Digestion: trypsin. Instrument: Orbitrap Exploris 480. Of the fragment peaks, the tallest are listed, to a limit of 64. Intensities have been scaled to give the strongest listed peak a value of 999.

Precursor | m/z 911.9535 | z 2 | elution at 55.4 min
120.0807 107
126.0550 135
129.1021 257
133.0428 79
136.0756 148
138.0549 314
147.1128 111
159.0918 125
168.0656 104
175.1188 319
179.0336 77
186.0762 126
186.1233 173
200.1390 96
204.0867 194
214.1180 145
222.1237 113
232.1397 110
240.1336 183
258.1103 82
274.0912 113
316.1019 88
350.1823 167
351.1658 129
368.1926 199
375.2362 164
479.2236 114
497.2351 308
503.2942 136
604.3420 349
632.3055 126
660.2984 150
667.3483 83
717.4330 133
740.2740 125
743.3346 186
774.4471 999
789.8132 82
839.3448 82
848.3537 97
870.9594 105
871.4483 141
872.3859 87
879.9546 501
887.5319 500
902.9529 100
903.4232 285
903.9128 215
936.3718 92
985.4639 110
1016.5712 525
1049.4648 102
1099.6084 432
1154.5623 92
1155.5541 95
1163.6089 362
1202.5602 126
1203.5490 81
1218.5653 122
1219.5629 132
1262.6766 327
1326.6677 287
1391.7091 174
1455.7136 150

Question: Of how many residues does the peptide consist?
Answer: Number of residues: 15.

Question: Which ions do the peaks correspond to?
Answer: 175.12 (y1) | 375.24 (y3) | 503.29 (y4) | 604.34 (y5) | 717.43 (y6) | 774.45 (y7) | 887.53 (y8) | 1016.57 (y9) | 1163.61 (y10) | 1326.67 (y11) | 1455.71 (y12) | 240.13 (b2) | 368.19 (b3) | 497.24 (b4) | 660.30 (b5) | 936.37 (b7) | 1049.46 (b8) | 1219.56 (b10) | 1099.61 (y10-CH4SO) | 1262.68 (y11-CH4SO) | 1391.71 (y12-CH4SO) | 222.12 (b2-H2O) | 350.18 (b3-H2O) | 351.17 (b3-NH3) | 479.22 (b4-H2O) | 743.33 (b6-CH4SO) | 985.46 (b8-CH4SO) | 632.31 (a5) | 879.95 (precursor-CH4SO++) | 902.95 (precursor-H2O++) | 258.11 (int. QE) | 136.08 (Y immonium)

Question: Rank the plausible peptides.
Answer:
#1 [Gln->pyro-Glu]-QKQEYM[Oxidation]ELGLTQTVR (prob. 99%)